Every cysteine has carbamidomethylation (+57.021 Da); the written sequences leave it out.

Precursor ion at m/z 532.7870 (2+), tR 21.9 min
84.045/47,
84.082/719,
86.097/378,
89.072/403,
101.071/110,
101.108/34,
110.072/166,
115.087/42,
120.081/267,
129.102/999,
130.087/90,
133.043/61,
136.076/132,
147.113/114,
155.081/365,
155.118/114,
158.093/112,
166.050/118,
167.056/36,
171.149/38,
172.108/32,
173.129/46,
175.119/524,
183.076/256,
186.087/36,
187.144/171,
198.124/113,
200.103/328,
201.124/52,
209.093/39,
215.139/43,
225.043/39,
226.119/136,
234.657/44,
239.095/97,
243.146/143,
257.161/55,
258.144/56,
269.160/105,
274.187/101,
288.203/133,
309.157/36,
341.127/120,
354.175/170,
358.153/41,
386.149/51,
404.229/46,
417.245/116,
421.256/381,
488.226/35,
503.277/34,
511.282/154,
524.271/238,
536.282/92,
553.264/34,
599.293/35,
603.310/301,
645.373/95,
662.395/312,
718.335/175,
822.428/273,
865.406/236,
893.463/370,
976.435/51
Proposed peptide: [Carbamyl]-KACQIFVR
Estimated confidence: almost certain, 99%
Alternatives: nothing close
Mods: carbamylation on the N-terminus | Precursor error: -0.2 ppm | Share of listed intensity explained: 44% | Backbone bonds with an ion: 6 of 7 | From protein: Heterogeneous nuclear ribonucleoprotein M (HNRNPM, P52272) | Position in protein: 651-658 | Organism: Homo sapiens | Stretches of unproven order: Q4-I5
Labelled peaks: immonium K-NH3 = 84.082 | y1 = 175.119 | y3 = 421.256 | immonium L/I = 86.097 | y7 = 893.463 | y5 = 662.395 | y6 = 822.428 | immonium F = 120.081 | p-NH3++ = 524.271 | b2 = 243.146 | b2-NH3 = 226.119 | y1-NH3 = 158.093 | immonium Q = 101.071 | y2 = 274.187 | y5-NH3 = 645.373 | immonium C(cam) = 133.043 | y2-NH3 = 257.161 | b3-NH3 = 386.149 | immonium Q-NH3 = 84.045 | y3-NH3 = 404.229 | immonium K = 101.108 | b1 = 172.108

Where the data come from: The material is from Homo sapiens. The sample: material: lung tissue; clinical group: adjacent non-tumor lung; method: label-free LC-MS/MS, Q Exactive, basic reversed-phase fractionation; fraction: bRPLC fraction 09. The proteins underwent trypsin digestion. The data were collected using HCD fragmentation.